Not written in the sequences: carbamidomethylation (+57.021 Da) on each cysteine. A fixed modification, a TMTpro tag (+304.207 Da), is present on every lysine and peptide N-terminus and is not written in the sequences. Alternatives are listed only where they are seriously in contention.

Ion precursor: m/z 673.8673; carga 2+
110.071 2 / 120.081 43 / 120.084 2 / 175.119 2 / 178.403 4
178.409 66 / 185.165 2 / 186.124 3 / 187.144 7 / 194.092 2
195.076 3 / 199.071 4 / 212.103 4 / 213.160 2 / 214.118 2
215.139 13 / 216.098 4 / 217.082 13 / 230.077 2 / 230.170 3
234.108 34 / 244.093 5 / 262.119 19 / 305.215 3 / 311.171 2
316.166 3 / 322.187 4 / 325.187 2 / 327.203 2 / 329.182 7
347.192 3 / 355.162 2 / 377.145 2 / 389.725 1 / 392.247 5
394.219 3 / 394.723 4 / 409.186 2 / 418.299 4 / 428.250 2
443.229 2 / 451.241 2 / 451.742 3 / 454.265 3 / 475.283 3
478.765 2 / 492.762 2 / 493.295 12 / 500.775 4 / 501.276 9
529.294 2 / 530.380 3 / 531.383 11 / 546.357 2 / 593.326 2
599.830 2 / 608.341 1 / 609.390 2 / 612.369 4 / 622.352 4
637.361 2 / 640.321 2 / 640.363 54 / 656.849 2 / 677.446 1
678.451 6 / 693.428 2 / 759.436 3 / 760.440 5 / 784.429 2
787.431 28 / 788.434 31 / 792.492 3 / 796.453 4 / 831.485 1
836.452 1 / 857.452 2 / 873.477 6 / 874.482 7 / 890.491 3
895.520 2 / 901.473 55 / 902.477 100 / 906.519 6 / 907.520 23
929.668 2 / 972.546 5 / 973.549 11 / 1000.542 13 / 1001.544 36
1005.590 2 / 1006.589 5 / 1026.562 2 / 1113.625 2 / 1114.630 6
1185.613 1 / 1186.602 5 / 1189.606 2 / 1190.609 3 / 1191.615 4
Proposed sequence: STFFNVLTN, probability 0.99
Formula: C56[13C]7H96N12[15N]2O18; Precursor mass error: -0.2 ppm; Intensity explained: 38%; Bond coverage: 7 of 8; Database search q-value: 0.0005; Precursor neutral mass: 1345.720 Da; Residues the ladder does not order: T8-N9
Peak annotations: 120.081: Imm-F; 216.098: y2-H2O; 217.082: y2-NH3; 234.108: y2; 305.215: intact tag; 327.203: NVL internal; 329.182: y3-H2O; 347.192: y3; 392.247: b1; 409.186: FFN internal; 428.250: y4-H2O; 475.283: b2-H2O; 493.295: b2; 612.369: a3; 622.352: b3-H2O; 640.363: b3; 759.436: a4; 787.431: b4; 873.477: a5; 874.482: a5 13C; 901.473: b5; 972.546: a6; 1000.542: b6; 1113.625: b7

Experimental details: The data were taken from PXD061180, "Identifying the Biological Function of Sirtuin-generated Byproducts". The sample analysed here came from Homo sapiens. Recorded for this sample: strain: HCT116; material: cell lysate; extract: soluble fraction after 48-58 °C heat gradient; multiplexed treatments: water control, O-acetyl-ADP-ribose, ADP-ribose, nicotinamide, NAD, AMP (1 mM each). Digestion: trypsin. These are HCD spectra acquired on Orbitrap Fusion Lumos.